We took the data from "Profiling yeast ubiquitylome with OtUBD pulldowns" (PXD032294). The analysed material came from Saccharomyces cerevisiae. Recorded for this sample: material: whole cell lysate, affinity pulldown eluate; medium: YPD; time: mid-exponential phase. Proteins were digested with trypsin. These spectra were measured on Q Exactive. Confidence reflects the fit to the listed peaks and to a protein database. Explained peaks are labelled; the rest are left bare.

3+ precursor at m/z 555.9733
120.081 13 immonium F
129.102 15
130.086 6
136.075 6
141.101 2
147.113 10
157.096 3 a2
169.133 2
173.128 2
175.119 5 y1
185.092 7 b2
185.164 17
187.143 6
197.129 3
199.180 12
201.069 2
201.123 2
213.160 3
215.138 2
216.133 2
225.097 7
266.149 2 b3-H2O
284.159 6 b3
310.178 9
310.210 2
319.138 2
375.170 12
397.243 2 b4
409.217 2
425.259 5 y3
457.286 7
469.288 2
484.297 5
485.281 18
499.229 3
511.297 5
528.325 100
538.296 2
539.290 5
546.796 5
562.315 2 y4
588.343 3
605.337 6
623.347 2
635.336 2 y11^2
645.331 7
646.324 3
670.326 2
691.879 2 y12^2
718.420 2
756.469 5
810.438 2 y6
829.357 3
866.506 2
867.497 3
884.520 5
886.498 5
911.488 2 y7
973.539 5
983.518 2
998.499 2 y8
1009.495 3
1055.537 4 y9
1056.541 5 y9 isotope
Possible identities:
1. SPVLTLGSTTFHHIR (probable)
Mass error: -1.1 ppm
Share of listed intensity explained: 16%
Bond coverage: 10 of 14
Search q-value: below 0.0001
Source protein: AP-2 complex subunit mu (APM4, Q99186)
Residues: 44-58
Organism: Saccharomyces cerevisiae